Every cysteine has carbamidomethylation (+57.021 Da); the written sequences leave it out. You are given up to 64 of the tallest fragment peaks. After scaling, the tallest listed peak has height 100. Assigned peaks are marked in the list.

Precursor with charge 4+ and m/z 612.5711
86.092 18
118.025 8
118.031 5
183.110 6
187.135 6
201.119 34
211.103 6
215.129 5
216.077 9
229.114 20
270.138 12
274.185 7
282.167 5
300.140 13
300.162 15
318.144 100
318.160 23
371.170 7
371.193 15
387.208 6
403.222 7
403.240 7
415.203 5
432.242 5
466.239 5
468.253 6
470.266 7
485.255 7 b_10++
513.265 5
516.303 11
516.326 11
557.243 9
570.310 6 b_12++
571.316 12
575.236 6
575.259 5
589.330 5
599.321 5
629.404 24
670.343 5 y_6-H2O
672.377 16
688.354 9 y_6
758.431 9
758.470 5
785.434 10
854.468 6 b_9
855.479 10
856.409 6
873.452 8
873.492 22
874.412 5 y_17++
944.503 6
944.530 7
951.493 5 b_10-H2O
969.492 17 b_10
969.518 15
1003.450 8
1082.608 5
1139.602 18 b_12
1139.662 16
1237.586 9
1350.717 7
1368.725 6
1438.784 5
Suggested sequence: GADKTVKGPDGLTAFEATDNQAIK
Posterior probability: 60%
Measured neutral mass: 2446.255 Da

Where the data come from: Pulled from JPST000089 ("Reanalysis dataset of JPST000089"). The sample is from Homo sapiens. Recorded for this sample: strain: TIG-120; material: dermal fibroblast cells. Proteolysis was carried out with trypsin. Acquisition instrument: TripleTOF 5600.